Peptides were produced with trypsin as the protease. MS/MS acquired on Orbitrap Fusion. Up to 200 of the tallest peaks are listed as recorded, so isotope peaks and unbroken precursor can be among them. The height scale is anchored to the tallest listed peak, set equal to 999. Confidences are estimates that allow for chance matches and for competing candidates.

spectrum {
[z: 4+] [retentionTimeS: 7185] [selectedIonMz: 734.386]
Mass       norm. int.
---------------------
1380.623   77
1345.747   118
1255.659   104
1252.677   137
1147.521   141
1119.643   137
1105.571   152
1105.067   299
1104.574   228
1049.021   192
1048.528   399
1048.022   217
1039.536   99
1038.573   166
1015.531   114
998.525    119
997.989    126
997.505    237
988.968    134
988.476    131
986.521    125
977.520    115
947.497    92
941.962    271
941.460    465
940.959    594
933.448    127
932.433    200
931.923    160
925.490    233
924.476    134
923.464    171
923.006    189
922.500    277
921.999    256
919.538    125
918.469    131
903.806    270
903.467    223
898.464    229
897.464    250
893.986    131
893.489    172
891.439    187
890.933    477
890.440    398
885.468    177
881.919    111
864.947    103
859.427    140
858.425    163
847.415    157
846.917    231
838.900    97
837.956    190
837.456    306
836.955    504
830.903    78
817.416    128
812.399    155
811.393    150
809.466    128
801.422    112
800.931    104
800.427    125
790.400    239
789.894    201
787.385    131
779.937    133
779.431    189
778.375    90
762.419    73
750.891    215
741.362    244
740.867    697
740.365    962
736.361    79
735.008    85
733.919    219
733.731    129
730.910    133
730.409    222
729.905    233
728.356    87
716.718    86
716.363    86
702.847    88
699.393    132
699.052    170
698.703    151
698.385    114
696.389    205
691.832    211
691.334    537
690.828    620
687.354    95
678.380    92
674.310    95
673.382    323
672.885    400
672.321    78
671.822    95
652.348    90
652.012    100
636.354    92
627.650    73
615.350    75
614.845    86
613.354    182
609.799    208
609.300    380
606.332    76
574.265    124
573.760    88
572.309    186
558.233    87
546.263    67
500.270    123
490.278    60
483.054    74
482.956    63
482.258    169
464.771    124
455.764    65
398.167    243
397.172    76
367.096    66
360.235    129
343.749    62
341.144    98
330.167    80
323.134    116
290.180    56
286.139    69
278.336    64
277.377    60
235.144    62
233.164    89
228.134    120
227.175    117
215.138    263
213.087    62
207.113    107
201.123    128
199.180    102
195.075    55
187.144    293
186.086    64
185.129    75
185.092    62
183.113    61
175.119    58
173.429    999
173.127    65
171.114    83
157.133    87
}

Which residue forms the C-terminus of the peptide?
K, that is, lysine.

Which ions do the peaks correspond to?
360.235 -> y3 +GRK | 572.309 -> y5 +PD | 817.416 -> y8 +GST | 918.469 -> y9 +T | 609.300 -> y12²⁺ +GQN | 1380.623 -> y13 +Y | 690.828 -> y13²⁺ | 740.365 -> y14²⁺ +V | 789.894 -> y15²⁺ +V | 846.917 -> y16²⁺ +N | 890.440 -> y17²⁺ +S | 940.959 -> y18²⁺ +T | 627.650 -> y18³⁺ | 997.505 -> y19²⁺ +I | 1048.022 -> y20²⁺ +T | 1104.574 -> y21²⁺ +L | 228.134 -> b3 +GGI | 881.919 -> y17-NH3²⁺ | 932.433 -> y18-NH3²⁺ | 988.476 -> y19-H2O²⁺ | 286.139 -> internal STP | 500.270 -> internal PTTSI | 613.354 -> internal PTTSIL | 609.799 -> y12²⁺+i | 691.334 -> y13²⁺+i | 691.832 -> y13²⁺+2i | 740.867 -> y14²⁺+i | 741.362 -> y14²⁺+2i | 790.400 -> y15²⁺+i | 847.415 -> y16²⁺+i | 941.460 -> y18²⁺+i | 941.962 -> y18²⁺+2i | 1048.528 -> y20²⁺+i | 1049.021 -> y20²⁺+2i | 1105.067 -> y21²⁺+i | 1105.571 -> y21²⁺+2i

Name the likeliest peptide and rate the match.
GGIPTTSILTITSNVVYGQNTGSTPDGRK (near certain)

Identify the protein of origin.
Formate acetyltransferase (pflB, A0ABV1D1X5, Enterocloster hominis), residues 584 to 612.

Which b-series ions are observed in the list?
b3.

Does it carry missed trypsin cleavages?
Cleavage was missed after R28, for a total of 1.